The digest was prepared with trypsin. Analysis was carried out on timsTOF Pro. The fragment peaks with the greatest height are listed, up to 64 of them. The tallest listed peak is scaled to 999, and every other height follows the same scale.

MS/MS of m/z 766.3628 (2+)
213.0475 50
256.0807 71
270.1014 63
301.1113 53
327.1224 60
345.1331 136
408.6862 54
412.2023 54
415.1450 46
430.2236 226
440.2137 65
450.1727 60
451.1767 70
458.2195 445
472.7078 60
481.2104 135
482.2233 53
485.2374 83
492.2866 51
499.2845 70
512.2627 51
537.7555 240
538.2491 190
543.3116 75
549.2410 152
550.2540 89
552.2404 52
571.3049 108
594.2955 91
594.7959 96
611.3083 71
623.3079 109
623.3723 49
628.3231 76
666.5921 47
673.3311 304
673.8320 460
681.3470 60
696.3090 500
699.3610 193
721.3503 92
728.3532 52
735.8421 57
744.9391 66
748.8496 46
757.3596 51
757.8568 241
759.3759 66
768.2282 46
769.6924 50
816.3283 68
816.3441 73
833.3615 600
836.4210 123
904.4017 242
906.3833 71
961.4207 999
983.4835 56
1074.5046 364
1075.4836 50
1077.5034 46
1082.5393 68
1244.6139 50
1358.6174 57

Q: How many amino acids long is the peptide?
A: A total of 14 residues.

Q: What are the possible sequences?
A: ADTGLLGAHFVC[Carbamidomethyl]DR
Confidence in the match: 99%

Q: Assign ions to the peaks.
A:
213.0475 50 unassigned
256.0807 71 unassigned
270.1014 63 unassigned
301.1113 53 unassigned
327.1224 60 b4-18
345.1331 136 b4
408.6862 54 unassigned
412.2023 54 unassigned
415.1450 46 unassigned
430.2236 226 a5
440.2137 65 b5-18
450.1727 60 y3
451.1767 70 unassigned
458.2195 445 b5
472.7078 60 unassigned
481.2104 135 y8^2
482.2233 53 unassigned
485.2374 83 unassigned
492.2866 51 unassigned
499.2845 70 unassigned
512.2627 51 unassigned
537.7555 240 y9^2
538.2491 190 unassigned
543.3116 75 a6
549.2410 152 y4
550.2540 89 unassigned
552.2404 52 unassigned
571.3049 108 b6
594.2955 91 y10^2
594.7959 96 y10^2 isotope
611.3083 71 unassigned
623.3079 109 unassigned
623.3723 49 unassigned
628.3231 76 b7
666.5921 47 unassigned
673.3311 304 y12^2
673.8320 460 y12^2 isotope
681.3470 60 b8-18
696.3090 500 y5
699.3610 193 b8
721.3503 92 unassigned
728.3532 52 unassigned
735.8421 57 unassigned
744.9391 66 unassigned
748.8496 46 unassigned
757.3596 51 precursor-18^2
757.8568 241 precursor-17^2
759.3759 66 unassigned
768.2282 46 unassigned
769.6924 50 unassigned
816.3283 68 unassigned
816.3441 73 y6-17
833.3615 600 y6
836.4210 123 b9
904.4017 242 y7
906.3833 71 unassigned
961.4207 999 y8
983.4835 56 b10
1074.5046 364 y9
1075.4836 50 unassigned
1077.5034 46 unassigned
1082.5393 68 unassigned
1244.6139 50 y11
1358.6174 57 unassigned

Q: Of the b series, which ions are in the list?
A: b4, b5, b6, b7, b8, b9 and b10.

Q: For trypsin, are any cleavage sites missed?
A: No.

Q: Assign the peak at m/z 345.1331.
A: The signal at m/z 345.1331 is annotated b4: the first 4 residues (ADTG), charge 1+.

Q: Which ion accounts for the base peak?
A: Ion y8 is the peak at m/z 961.4207: the last 8 residues (GAHFVCDR), charge 1+.